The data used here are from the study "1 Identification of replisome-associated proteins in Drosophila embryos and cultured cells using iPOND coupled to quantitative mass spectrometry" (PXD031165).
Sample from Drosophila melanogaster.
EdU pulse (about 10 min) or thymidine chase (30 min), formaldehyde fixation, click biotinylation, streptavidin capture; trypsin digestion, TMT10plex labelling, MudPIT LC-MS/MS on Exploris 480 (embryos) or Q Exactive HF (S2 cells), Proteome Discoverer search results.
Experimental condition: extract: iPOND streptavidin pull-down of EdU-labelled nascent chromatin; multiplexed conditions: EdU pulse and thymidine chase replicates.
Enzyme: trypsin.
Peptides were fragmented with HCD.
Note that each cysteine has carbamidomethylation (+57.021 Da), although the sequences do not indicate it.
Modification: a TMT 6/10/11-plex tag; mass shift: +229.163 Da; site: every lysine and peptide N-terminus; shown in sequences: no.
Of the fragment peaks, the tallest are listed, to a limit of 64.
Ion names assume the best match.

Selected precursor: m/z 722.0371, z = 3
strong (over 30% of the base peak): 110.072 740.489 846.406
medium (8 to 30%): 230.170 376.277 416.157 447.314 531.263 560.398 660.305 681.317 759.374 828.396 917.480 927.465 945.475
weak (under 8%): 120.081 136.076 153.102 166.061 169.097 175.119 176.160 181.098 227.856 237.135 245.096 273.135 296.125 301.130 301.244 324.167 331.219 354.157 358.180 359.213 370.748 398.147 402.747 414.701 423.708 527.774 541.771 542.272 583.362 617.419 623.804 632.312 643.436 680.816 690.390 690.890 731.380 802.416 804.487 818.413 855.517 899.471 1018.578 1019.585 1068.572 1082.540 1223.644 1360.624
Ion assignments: 376.277 y1, 447.314 y2, 560.398 y3, 804.487 y5, 402.747 y5^2+, 359.213 b1, 531.263 b3, 660.305 b4, 759.374 b5, 846.406 b6, 945.475 b7, 1082.540 b8, 541.771 b8^2+, 1360.624 b10, 680.816 b10^2+, 643.436 y4-64, 740.489 y5-64, 370.748 y5-64^2+, 855.517 y6-64, 1018.578 y7-64, 828.396 b6-18, 927.465 b7-18, 331.219 a1, 632.312 a4, 731.380 a5, 818.413 a6, 917.480 a7, 237.135 VH internal, 245.096 PM[Oxidation] internal, 273.135 HY-28 internal, 301.130 HY internal, 324.167 SVH internal, 358.180 PM[Oxidation]I internal, 416.157 HYD internal, 110.072 Imm-H, 136.076 Imm-Y, 230.170 whole tag, 681.317 b10^2+ isotope, 1019.585 y7-64 isotope
First choice: EGDEVSVHYDPM[Oxidation]IAK - 0.99
Calculated mass: 2163.0924 Da
Explained intensity: 88%
Bonds covered: 11 of 14
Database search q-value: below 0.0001
From protein: GM14617p (Mccc1, Q9V9T5)
Neutral mass: 2163.089 Da